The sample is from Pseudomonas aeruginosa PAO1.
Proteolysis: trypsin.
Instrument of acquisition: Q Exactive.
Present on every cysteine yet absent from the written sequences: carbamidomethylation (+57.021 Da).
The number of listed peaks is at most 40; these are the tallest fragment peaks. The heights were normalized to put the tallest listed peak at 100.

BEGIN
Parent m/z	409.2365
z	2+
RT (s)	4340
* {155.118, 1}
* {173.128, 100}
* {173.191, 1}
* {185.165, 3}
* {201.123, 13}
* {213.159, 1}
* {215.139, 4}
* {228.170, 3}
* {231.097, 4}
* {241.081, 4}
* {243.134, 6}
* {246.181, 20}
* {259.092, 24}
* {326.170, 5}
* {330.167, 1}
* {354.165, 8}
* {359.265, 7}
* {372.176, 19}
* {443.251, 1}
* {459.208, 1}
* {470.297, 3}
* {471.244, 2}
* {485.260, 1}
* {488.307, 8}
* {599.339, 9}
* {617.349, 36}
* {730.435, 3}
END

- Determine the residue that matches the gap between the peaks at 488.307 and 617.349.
  Gap 129.042: glutamate (E), residue mass 129.043.

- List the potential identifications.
  SLEEIVK
How sure: very high

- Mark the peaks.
  246.181 -> y2 | 359.265 -> y3 | 488.307 -> y4 | 617.349 -> y5 | 730.435 -> y6 | 201.123 -> b2 | 330.167 -> b3 | 459.208 -> b4 | 228.170 -> y2-H2O | 470.297 -> y4-H2O | 599.339 -> y5-H2O | 173.128 -> a2 | 185.165 -> int(IV-CO) | 213.159 -> int(IV) | 215.139 -> int(LE-CO) | 231.097 -> int(EE-CO) | 241.081 -> int(EE-H2O) | 243.134 -> int(LE) | 259.092 -> int(EE) | 354.165 -> int(LEE-H2O) | 372.176 -> int(LEE) | 471.244 -> int(EEIV) | 485.260 -> int(LEEI)